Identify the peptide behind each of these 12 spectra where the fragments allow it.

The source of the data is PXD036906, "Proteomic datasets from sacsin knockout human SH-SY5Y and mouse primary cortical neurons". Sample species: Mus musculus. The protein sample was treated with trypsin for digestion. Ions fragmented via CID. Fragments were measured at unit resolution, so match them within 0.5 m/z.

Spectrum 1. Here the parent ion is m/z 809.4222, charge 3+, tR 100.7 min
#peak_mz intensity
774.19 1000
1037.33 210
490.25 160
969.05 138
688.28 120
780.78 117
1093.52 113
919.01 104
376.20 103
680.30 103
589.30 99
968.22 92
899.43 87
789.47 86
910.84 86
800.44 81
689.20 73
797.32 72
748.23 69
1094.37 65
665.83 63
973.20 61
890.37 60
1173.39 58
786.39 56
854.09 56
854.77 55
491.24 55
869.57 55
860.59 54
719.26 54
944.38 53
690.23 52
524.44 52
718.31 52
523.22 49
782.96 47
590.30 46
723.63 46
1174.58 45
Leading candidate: [TMT6plex]-LMDVPNC[Carbamidomethyl]IWSGGFEVNK[TMT6plex] as its M+2 isotope (0.90)
Fragment ions: 376.20 (y_1) | 490.25 (y_2) | 491.24 (y_2 isotope) | 589.30 (y_3 or b_3) | 680.30 (b_9 2+) | 688.28 (b_4) | 718.31 (y_4) | 780.78 (b_12 2+) | 854.09 (b_13 2+) | 899.43 (b_6) | 968.22 (b_15 2+)

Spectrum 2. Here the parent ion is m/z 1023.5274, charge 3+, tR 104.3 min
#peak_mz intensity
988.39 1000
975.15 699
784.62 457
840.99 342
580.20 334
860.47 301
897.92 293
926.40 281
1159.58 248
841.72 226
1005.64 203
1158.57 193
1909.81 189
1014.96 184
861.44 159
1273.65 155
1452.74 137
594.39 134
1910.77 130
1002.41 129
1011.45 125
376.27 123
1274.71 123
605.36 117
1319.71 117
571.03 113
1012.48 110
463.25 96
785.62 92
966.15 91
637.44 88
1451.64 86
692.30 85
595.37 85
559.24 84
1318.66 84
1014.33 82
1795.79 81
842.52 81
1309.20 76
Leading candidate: [TMT6plex]-TPYTPNNQYQMLLDPSNPSAGTAK[TMT6plex] as its M+2 isotope (0.85)
Fragment ions: 376.27 (y_1) | 580.20 (y_10 2+) | 605.36 (y_4) | 637.44 (y_11 2+) | 692.30 (b_4) | 784.62 (b_11 2+) | 840.99 (b_12 2+) | 860.47 (y_7) | 861.44 (y_7 isotope) | 897.92 (b_13 2+) | 1158.57 (y_10) | 1273.65 (y_11) | 1274.71 (y_11 isotope)

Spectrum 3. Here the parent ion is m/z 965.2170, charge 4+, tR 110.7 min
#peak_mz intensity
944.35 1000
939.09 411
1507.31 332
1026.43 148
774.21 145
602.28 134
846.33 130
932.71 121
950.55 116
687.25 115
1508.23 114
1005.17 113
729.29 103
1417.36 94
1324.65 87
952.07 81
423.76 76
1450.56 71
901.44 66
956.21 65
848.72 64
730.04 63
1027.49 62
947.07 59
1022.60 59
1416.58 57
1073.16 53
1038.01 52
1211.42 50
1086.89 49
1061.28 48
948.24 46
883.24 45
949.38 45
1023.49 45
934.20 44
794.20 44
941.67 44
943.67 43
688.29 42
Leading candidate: [TMT6plex]-SEPWPLSPSPPAPSAASDASGPYGNFGASASPWAASR as its M+1 isotope (0.60)
Fragment ions: 687.25 (y_6) | 688.29 (y_6 isotope) | 729.29 (b_4) | 774.21 (y_7) | 939.09 (b_6) | 1026.43 (b_7) | 1027.49 (b_7 isotope) | 1038.01 (b_19 2+) | 1450.56 (y_31-H2O 2+)

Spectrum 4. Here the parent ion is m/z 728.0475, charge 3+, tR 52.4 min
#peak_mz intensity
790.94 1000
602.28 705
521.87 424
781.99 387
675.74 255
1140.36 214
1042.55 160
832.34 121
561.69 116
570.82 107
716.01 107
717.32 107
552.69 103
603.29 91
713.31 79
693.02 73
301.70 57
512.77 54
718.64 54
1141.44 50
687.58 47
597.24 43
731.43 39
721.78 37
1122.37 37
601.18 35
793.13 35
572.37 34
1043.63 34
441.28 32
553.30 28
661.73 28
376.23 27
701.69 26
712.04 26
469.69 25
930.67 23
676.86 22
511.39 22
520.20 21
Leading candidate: [TMT6plex]-HTEPN[Deamidated]ETTPLTEPEK[TMT6plex] (0.95)
Fragment ions: 301.70 (y_3 2+) | 376.23 (y_1) | 469.69 (b_6 2+) | 512.77 (y_7-H2O 2+) | 520.20 (b_7 2+) | 521.87 (y_7 2+) | 561.69 (b_8-H2O 2+) | 570.82 (b_8 2+) | 572.37 (y_8 2+) | 597.24 (b_3) | 602.28 (y_3) | 603.29 (y_3 isotope) | 675.74 (b_10 2+) | 687.58 (y_10 2+) | 713.31 (y_4-H2O) | 717.32 (b_11-H2O 2+) | 731.43 (y_4) | 781.99 (b_12-H2O 2+) | 790.94 (b_12 2+) | 832.34 (y_5) | 1042.55 (y_7) | 1043.63 (y_7 isotope) | 1140.36 (b_8) | 1141.44 (b_8 isotope)

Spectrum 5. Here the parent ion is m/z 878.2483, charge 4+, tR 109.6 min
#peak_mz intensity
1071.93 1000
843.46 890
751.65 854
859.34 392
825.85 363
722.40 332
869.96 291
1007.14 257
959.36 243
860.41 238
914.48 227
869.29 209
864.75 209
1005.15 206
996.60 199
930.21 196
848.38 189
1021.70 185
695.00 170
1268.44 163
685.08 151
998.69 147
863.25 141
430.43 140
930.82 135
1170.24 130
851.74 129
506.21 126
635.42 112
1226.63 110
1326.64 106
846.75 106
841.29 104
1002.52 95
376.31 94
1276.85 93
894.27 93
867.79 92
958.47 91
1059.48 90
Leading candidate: none found

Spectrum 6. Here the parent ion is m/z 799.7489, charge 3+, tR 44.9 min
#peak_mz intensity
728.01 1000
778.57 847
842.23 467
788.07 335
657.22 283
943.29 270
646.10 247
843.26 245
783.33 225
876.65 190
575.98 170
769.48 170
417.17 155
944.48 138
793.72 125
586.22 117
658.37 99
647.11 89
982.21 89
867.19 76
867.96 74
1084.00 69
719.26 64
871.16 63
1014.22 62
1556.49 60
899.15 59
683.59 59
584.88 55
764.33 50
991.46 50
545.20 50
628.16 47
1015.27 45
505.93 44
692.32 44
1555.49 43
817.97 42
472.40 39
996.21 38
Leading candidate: [TMT6plex]-SPTAAPQQSASQATPVTQGQGR (0.90)
Fragment ions: 417.17 (y_4) | 545.20 (y_5) | 586.22 (b_4) | 646.10 (y_6) | 647.11 (y_6 isotope) | 657.22 (b_5) | 658.37 (b_5 isotope) | 692.32 (b_12 2+) | 728.01 (b_13 2+) | 769.48 (b_14-H2O 2+) | 778.57 (b_14 2+) | 793.72 (parent-H2O 3+) | 817.97 (b_15-H2O 2+) | 842.23 (y_8) | 843.26 (y_8 isotope) | 867.19 (b_16-H2O 2+) | 876.65 (b_16 2+) | 943.29 (y_9) | 944.48 (y_9 isotope) | 1014.22 (y_10) | 1015.27 (y_10 isotope) | 1555.49 (b_14)

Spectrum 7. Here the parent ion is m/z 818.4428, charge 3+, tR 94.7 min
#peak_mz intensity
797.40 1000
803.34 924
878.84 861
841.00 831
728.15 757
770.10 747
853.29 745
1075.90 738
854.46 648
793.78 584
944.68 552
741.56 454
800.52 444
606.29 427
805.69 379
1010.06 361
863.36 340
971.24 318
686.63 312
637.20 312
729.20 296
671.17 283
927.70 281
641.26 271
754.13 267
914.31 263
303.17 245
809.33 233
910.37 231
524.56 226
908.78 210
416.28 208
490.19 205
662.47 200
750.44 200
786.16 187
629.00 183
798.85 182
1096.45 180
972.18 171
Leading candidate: [TMT6plex]-NLALLVGWEQQGGEGPSALGAR as its M+1 isotope (0.98)
Fragment ions: 641.26 (b_4) | 671.17 (y_7) | 728.15 (y_8) | 729.20 (y_8 isotope) | 741.56 (b_11 2+) | 770.10 (b_12 2+) | 798.85 (b_13 2+) | 800.52 (y_16 2+) | 853.29 (b_6) | 863.36 (b_14 2+) | 910.37 (b_7) | 914.31 (y_10) | 971.24 (y_11) | 972.18 (y_11 isotope) | 1075.90 (b_19 2+) | 1096.45 (b_8)

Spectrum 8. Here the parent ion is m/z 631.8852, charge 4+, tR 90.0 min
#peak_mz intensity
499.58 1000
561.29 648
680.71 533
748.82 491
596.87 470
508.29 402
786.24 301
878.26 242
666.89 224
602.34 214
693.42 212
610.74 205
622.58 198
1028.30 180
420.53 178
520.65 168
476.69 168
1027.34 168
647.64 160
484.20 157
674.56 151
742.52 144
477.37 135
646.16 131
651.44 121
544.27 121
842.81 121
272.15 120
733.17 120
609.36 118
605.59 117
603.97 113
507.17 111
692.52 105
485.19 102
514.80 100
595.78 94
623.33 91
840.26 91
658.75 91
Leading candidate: [TMT6plex]-GQTPLILSVK[TMT6plex]PSFLVPDPR as its M+2 isotope (0.75)
Fragment ions: 272.15 (y_2) | 484.20 (y_4) | 742.52 (y_11 2+) | 748.82 (b_10 2+) | 786.24 (y_12 2+) | 842.81 (y_13 2+)

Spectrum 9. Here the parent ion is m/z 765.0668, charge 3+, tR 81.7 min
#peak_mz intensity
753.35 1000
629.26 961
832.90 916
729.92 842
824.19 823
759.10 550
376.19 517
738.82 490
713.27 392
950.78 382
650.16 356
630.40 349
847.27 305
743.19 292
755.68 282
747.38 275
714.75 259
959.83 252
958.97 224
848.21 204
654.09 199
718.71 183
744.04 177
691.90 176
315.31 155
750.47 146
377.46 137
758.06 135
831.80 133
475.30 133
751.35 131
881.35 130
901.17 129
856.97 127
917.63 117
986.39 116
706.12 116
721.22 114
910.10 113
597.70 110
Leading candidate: [TMT6plex]-GFNEGLW[Dioxidation]EIENNPGVK[TMT6plex] (0.40)
Fragment ions: 315.31 (y_4 2+) | 376.19 (y_1) | 475.30 (y_2) | 597.70 (b_8 2+) | 629.26 (y_4) | 630.40 (y_4 isotope) | 654.09 (b_9 2+) | 718.71 (b_10 2+) | 743.19 (y_5) | 744.04 (y_5 isotope) | 759.10 (parent-H2O 3+) | 832.90 (b_12 2+) | 847.27 (b_6) | 848.21 (b_6 isotope) | 881.35 (b_13 2+) | 910.10 (b_14 2+) | 959.83 (b_15 2+) | 986.39 (y_7)

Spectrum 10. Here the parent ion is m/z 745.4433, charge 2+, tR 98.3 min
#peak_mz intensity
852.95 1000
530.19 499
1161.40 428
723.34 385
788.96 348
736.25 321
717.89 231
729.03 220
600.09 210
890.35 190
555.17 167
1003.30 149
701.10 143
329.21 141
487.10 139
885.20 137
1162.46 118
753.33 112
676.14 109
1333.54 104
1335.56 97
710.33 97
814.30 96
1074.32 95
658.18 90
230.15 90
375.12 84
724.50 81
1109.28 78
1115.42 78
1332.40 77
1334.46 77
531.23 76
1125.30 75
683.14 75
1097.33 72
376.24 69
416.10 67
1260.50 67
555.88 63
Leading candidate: [TMT6plex]-VSALTLATETVR (0.99)
Fragment ions: 329.21 (b_1) | 375.12 (y_3) | 416.10 (b_2) | 487.10 (b_3) | 600.09 (b_4) | 658.18 (y_6-H2O) | 676.14 (y_6) | 683.14 (b_5-H2O) | 701.10 (b_5) | 736.25 (parent-H2O 2+) | 788.96 (y_7) | 814.30 (b_6) | 885.20 (b_7) | 890.35 (y_8) | 1003.30 (y_9) | 1074.32 (y_10) | 1097.33 (b_9-H2O) | 1115.42 (b_9) | 1161.40 (y_11) | 1162.46 (y_11 isotope)

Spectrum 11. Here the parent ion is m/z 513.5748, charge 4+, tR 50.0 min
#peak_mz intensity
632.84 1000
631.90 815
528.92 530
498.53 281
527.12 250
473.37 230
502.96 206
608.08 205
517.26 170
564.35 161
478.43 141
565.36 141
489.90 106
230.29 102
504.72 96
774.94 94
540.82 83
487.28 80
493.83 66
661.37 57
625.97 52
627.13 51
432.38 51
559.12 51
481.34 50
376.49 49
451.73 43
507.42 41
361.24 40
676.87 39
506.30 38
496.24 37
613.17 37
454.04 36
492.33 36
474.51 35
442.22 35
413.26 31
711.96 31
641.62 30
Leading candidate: [TMT6plex]-MAAPVK[TMT6plex]PPATRPK[TMT6plex] (0.99)
Fragment ions: 361.24 (b_1) | 376.49 (y_1) | 432.38 (b_2) | 473.37 (y_2) | 474.51 (y_2 isotope) | 498.53 (y_7 2+) | 517.26 (y_10 3+) | 527.12 (b_11 3+) | 528.92 (b_6 2+) | 540.82 (y_11 3+) | 625.97 (b_8 2+) | 661.37 (b_9 2+) | 711.96 (b_10 2+) | 774.94 (y_10 2+)

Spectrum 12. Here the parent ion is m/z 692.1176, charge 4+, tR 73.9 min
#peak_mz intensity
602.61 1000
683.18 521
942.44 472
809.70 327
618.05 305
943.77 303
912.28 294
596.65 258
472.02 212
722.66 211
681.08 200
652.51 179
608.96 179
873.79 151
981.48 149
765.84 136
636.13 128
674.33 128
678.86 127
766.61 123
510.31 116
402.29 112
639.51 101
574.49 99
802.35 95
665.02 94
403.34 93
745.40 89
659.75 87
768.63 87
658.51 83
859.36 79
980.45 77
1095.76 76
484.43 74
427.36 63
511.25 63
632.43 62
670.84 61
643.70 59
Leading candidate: [TMT6plex]-ETATLNC[Carbamidomethyl]QSSGSK[TMT6plex]PAAQLTWR as its M+1 isotope (0.99)
Fragment ions: 472.02 (y_8 2+) | 574.49 (b_8 2+) | 618.05 (b_9 2+) | 632.43 (b_4) | 636.13 (y_15 3+) | 652.51 (b_10-H2O 2+) | 674.33 (y_16 3+) | 681.08 (b_11-H2O 2+) | 722.66 (y_11 2+) | 745.40 (b_5) | 765.84 (y_12 2+) | 809.70 (y_13 2+) | 859.36 (b_6) | 873.79 (y_14 2+) | 912.28 (b_13 2+) | 942.44 (y_8) | 1095.76 (b_17 2+)